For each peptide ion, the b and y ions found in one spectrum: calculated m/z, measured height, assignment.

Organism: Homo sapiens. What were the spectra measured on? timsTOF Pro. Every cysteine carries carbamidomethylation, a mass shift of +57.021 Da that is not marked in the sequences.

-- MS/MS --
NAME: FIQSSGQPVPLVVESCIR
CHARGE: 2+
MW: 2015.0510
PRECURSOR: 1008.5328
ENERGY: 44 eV
 ProductMz  abundance        Ion
   389.218        100         b3
  1072.582         77         y9
  1268.703         72        y11
   664.308         72         y5
   845.415         57         b8
   862.445         57         y7
   748.362         56         b7
  1481.800         54        b14
   763.377         50         y6
   944.484         48         b9
   975.529         48         y8
  1154.620         42        b11
  1627.847         26        y15
   620.304         23         b6
  1041.536         12        b10

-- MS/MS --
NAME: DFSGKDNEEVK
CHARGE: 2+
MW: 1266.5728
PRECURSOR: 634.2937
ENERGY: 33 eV
 ProductMz  abundance        Ion
   246.181        100         y2
   893.364         74         b8
   618.309         73         y5
   918.453         56         y8
   733.336         51         y6
   650.278         49         b6
   764.321         41         b7
   504.266         26         y4
  1005.485         19         y9

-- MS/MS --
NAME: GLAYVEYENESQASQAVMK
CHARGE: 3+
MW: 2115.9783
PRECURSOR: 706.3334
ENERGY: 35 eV
 ProductMz  abundance        Ion
   504.282        100         b5
   949.477        100         y9
   734.387         96         y7
   539.763         90      y10^2
   663.349         89         y6
   377.222         82         y3
   242.150         78         b3
   405.213         69         b4
   925.430         66         b8
   633.324         61         b6
   576.317         56         y5
   938.425         55      y16^2
   448.259         54         y4
  1039.473         53         b9
   862.445         47         y8
   742.838         41      y13^2
  1078.520         34        y10

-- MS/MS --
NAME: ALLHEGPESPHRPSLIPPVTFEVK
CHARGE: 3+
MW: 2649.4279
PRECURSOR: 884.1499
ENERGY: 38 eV
 ProductMz  abundance        Ion
  1015.557        100      y18^2
   621.336         84         b6
   916.514         69         y8
  1014.555         61      b19^2
  1029.598         60         y9
  1108.589         59      y20^2
   916.494         49      b17^2
  1044.068         43      y19^2
  1177.119         41      y21^2
   435.271         33         b4
   564.314         33         b5
   867.968         28      b16^2
   847.431         16         b8

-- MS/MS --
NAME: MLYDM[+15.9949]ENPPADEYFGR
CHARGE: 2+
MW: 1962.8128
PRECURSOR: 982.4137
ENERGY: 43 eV
 ProductMz  abundance        Ion
  1051.484        100         y9
   954.432         52         y8
   913.343         49         b7
   379.209         39         y3
   786.342         33         y6
  1294.570         31        y11
  1010.396         30         b8
  1165.527         30        y10
   671.315         28         y5
   232.140         27         y2
   408.195         24         b3
  1585.619         23        b13
   799.300         22         b6
   670.258         13         b5
   857.379         13         y7

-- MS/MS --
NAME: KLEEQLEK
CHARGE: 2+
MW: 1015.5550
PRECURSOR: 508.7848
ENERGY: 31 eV
 ProductMz  abundance        Ion
   389.239        100         y3
   775.383         88         y6
   628.330         81         b5
   500.271         64         b4
   646.341         63         y5
   870.457         62         b7
   741.414         60         b6
   276.155         37         y2
   888.467         28         y7